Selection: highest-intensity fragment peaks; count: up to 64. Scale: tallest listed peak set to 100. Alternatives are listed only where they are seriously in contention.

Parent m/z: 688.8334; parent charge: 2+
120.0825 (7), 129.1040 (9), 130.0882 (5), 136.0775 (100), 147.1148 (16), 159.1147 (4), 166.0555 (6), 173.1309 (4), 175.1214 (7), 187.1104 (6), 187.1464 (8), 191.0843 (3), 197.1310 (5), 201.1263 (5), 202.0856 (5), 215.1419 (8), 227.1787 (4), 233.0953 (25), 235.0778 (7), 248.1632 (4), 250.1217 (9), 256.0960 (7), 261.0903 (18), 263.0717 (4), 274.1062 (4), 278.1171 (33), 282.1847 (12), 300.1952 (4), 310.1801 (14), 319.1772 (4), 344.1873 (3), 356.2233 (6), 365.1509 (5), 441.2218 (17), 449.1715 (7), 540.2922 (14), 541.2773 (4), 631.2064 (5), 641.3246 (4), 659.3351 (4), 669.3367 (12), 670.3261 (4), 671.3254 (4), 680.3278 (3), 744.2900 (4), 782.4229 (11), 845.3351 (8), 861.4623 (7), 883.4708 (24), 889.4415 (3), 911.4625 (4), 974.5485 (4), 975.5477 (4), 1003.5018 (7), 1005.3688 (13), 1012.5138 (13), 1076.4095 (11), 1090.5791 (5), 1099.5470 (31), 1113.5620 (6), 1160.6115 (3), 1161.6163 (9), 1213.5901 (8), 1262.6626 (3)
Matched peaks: 147.1148 is y1 +K, 310.1801 is y2 +Y, 441.2218 is y3 +M, 540.2922 is y4 +V, 669.3367 is y5 +E, 782.4229 is y6 +L, 883.4708 is y7 +T, 1012.5138 is y8 +E, 1099.5470 is y9 +S, 1213.5901 is y10 +N, 278.1171 is b2 +YN, 365.1509 is b3 +S, 129.1040 is y1-H2O, 130.0882 is y1-NH3, 541.2773 is y9-H2O^2, 261.0903 is b2-NH3, 250.1217 is a2, 187.1464 is int(TL-CO), 197.1310 is int(TL-H2O), 202.0856 is int(NS), 215.1419 is int(TL), 344.1873 is int(ETL), 136.0775 is Y immonium
Possible identities:
1. YNSETLEVMYK	99%
Formula: C61H93N13O21S; Theoretical neutral mass: 1375.6330 Da; Precursor error: +14.0 ppm; Share of listed intensity explained: 61%

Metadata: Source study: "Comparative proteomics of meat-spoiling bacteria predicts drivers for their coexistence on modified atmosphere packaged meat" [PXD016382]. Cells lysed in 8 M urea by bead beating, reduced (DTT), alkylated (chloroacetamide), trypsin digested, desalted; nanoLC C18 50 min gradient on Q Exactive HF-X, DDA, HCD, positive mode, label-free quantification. Sample details: material: bacterial cells; medium: meat simulation medium; time: exponential growth phase. Protease: trypsin. MS/MS on Q Exactive HF-X, fragmentation by HCD.